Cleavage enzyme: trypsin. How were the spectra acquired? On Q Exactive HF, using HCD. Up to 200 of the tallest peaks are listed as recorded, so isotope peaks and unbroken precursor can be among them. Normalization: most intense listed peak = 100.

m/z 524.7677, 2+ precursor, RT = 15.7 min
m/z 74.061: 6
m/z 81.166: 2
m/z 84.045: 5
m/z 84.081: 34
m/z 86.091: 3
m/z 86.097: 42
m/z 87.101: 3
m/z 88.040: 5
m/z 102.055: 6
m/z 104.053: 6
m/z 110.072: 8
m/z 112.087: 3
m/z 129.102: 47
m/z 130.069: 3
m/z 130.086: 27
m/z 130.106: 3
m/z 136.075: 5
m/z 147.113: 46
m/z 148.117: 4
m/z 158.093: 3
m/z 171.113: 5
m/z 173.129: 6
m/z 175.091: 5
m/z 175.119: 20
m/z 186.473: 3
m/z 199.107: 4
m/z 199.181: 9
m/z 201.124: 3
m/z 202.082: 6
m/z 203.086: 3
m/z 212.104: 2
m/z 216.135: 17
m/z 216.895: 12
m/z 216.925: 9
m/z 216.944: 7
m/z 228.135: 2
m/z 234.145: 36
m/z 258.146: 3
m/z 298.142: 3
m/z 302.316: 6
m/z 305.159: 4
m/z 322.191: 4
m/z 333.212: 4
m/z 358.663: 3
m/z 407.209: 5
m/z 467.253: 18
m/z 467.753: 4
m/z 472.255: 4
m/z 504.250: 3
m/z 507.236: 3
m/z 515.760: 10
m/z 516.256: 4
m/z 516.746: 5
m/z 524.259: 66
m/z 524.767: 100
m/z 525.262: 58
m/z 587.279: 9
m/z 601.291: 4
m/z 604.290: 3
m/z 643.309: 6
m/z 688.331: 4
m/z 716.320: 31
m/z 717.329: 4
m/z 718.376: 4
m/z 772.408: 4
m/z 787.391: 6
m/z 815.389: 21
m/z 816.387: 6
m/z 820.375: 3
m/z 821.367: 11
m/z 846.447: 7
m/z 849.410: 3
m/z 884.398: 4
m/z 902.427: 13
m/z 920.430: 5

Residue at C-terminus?
Lysine, i.e. K.

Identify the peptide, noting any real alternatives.
DSLRDEVSK (high, 99%)

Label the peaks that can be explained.
147.113	y1
234.145	y2
333.212	y3
467.253	y8^2
472.255	b4
587.279	b5
716.320	b6
358.663	b6^2
815.389	b7
902.427	b8
129.102	y1-H2O
130.086	y1-NH3
216.135	y2-H2O
298.142	b3-H2O
88.040	a1
787.391	a7
515.760	prec-H2O^2
524.767	prec^2
173.129	internal-SL-CO
201.124	internal-SL
84.045	E-H2O immonium
84.081	K-NH3 immonium
86.097	L/I immonium
102.055	E immonium
112.087	R-NH3 immonium
87.101	L/I immonium+i
130.106	y1-H2O+i
148.117	y1+i
467.753	y8^2+i
717.329	b6+i
816.387	b7+i

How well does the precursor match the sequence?
With a calculated m/z of 524.7671, the error comes to +1.1 ppm.